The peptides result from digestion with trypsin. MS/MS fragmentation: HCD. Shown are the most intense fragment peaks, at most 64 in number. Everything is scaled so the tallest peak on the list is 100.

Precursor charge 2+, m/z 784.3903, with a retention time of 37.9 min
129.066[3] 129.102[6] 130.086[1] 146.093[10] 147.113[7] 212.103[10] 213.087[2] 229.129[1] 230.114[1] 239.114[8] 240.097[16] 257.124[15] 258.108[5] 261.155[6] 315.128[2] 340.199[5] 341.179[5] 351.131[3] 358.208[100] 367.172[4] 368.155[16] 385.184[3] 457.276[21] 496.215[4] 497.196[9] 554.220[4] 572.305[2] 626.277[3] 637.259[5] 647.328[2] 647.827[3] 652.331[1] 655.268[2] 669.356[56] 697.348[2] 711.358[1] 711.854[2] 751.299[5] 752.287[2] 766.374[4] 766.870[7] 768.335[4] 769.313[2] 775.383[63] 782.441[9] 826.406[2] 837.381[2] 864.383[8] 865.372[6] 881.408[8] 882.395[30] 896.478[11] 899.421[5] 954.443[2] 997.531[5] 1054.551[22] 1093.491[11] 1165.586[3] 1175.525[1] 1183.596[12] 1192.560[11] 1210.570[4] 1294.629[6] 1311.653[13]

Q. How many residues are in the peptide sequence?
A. Residue count: 14.

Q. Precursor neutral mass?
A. 1566.766 Da, obtained as 2 × (m/z − 1.00728).

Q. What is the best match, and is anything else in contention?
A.
  QQQEGTNLPDVPNK (0.99)

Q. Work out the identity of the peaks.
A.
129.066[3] [?] 129.102[6] [y1-H2O] 130.086[1] [y1-NH3] 146.093[10] [?] 147.113[7] [y1] 212.103[10] [PN internal] 213.087[2] [PD internal] 229.129[1] [a2] 230.114[1] [QE-CO internal] 239.114[8] [b2-H2O] 240.097[16] [b2-NH3] 257.124[15] [b2] 258.108[5] [QE internal] 261.155[6] [y2] 315.128[2] [QEG internal] 340.199[5] [y3-H2O] 341.179[5] [y3-NH3] 351.131[3] [?] 358.208[100] [y3] 367.172[4] [b3-H2O] 368.155[16] [b3-NH3] 385.184[3] [b3] 457.276[21] [y4] 496.215[4] [b4-H2O] 497.196[9] [b4-NH3] 554.220[4] [b5-NH3] 572.305[2] [y5] 626.277[3] [?] 637.259[5] [?] 647.328[2] [y12-H2O(2+)] 647.827[3] [?] 652.331[1] [y6-NH3] 655.268[2] [b6-NH3] 669.356[56] [y6] 697.348[2] [?] 711.358[1] [y13-H2O(2+)] 711.854[2] [y13-H2O(2+) iso1] 751.299[5] [?] 752.287[2] [?] 766.374[4] [?] 766.870[7] [?] 768.335[4] [?] 769.313[2] [b7-NH3] 775.383[63] [prec-H2O(2+)] 782.441[9] [y7] 826.406[2] [?] 837.381[2] [?] 864.383[8] [?] 865.372[6] [?] 881.408[8] [b8-H2O] 882.395[30] [b8-NH3] 896.478[11] [y8] 899.421[5] [b8] 954.443[2] [?] 997.531[5] [y9] 1054.551[22] [y10] 1093.491[11] [b10-H2O] 1165.586[3] [y11-H2O] 1175.525[1] [?] 1183.596[12] [y11] 1192.560[11] [b11-H2O] 1210.570[4] [b11] 1294.629[6] [y12-NH3] 1311.653[13] [y12]

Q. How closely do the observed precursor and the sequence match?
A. The expected m/z is 784.3892, making the error +1.4 ppm.

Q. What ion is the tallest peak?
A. The ion observed at m/z 358.208 is y3. It represents the last 3 residues (PNK), charge 1+.

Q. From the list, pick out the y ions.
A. y1, y2, y3, y4, y5, y6, y7, y8, y9, y10, y11 and y12.

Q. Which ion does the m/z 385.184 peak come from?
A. m/z 385.184 is assigned as b3, that is, the first 3 residues (QQQ), charge 1+.